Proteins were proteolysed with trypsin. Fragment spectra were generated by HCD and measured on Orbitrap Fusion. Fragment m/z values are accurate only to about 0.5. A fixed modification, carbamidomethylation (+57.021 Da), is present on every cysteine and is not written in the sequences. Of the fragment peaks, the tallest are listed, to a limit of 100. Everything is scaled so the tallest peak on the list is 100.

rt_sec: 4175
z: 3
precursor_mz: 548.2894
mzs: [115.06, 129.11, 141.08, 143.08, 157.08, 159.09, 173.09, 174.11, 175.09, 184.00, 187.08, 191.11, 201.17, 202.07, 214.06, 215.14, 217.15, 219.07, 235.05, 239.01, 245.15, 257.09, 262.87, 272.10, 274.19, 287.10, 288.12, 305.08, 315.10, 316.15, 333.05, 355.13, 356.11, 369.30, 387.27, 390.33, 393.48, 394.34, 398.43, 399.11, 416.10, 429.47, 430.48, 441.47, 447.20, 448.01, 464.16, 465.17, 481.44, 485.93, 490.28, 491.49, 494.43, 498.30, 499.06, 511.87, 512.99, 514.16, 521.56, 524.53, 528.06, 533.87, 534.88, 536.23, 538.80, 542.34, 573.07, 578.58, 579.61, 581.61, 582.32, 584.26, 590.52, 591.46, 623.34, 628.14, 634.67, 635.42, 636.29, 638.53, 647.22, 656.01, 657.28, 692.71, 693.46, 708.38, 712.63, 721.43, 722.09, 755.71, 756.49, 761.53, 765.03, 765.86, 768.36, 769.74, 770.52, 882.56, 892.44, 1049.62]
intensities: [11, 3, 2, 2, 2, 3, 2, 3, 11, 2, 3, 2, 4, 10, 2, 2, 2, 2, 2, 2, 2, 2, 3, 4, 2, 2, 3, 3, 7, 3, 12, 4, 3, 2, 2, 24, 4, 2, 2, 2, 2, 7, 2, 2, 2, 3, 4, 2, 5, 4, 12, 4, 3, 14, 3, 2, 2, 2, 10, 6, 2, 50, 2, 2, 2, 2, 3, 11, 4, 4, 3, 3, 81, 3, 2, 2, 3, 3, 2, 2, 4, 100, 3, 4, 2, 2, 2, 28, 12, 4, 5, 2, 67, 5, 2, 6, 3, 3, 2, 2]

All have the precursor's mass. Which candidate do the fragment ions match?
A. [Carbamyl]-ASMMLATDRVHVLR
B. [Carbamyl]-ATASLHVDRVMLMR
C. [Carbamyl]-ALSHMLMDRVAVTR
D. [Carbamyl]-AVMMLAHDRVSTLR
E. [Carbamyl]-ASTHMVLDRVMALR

A, that is, [Carbamyl]-ASMMLATDRVHVLR. b and y ions that find a matching peak: 18 for A, 6 for B, 6 for C, 11 for D and 10 for E.

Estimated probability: 85%
Labelled peaks:
175.09 → y1
288.12 → y2
387.27 → y3
623.34 → y5
390.33 → y6^2+
498.30 → y8^2+
533.87 → y9^2+
590.52 → y10^2+
656.01 → y11^2+
721.43 → y12^2+
765.03 → y13^2+
115.06 → b1
202.07 → b2
333.05 → b3
464.16 → b4
157.08 → y1-18
761.53 → y6-18
315.10 → b3-18
174.11 → a2
305.08 → a3